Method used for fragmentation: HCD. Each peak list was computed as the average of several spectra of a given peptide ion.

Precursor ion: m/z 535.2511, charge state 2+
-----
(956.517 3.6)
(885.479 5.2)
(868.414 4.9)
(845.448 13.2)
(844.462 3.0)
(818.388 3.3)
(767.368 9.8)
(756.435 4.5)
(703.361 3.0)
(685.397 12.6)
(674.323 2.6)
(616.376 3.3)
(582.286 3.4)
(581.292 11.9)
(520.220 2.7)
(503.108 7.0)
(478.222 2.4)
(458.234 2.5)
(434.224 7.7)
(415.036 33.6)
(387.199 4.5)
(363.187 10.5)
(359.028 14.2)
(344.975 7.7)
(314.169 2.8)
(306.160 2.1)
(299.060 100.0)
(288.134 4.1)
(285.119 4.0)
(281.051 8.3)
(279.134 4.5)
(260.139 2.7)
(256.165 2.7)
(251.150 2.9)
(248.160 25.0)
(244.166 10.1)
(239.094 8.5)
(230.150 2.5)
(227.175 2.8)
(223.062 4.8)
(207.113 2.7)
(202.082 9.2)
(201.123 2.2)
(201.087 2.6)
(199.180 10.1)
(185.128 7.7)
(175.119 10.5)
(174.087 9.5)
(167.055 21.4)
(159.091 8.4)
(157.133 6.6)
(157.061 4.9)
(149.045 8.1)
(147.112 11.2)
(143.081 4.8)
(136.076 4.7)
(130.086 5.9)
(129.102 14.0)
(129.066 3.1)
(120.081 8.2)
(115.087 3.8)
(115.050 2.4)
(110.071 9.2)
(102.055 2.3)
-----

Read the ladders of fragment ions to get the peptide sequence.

The 2+ precursor at m/z 535.2511 corresponds to a neutral mass of 1068.488 Da.

y series, reading in from the C-terminus, initial value water plus a proton (19.018):
y1 147.112: +128.094 = K
y2 248.160: +101.048 = T
y3 363.187: +115.027 = possibly D
y4 434.224: +71.037 = A
y5 581.292: +147.068 = F
y6 767.368: +186.076 = W
y7 868.414: +101.046 = T
From the end of the y ladder to the whole peptide (MH+): 201.08 = possibly N + S (order not shown)

Combined: [201.08 Da]TWFA[115.027 Da]TK. These steps give only the mass of each gap.

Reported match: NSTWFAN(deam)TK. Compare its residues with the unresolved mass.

NS weighs 201.075, for the gap of 201.08.
N(deam) weighs 115.027, for the gap of 115.027.
Calculated mass 1068.488 Da; observed 1068.488 Da.

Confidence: 0.99
Fragment assignments:
ion	m/z
y2	248.160
y1-18	129.102
y5	581.292
y1	147.112
y3	363.187
y6	767.368
a2	174.087
b2	202.082
W immonium	159.091
F immonium	120.081
y4	434.224
y1-17	130.086
y7	868.414
b3-18	285.119
y5 13C	582.286
WFAN(deam) internal	520.220
y2-18	230.150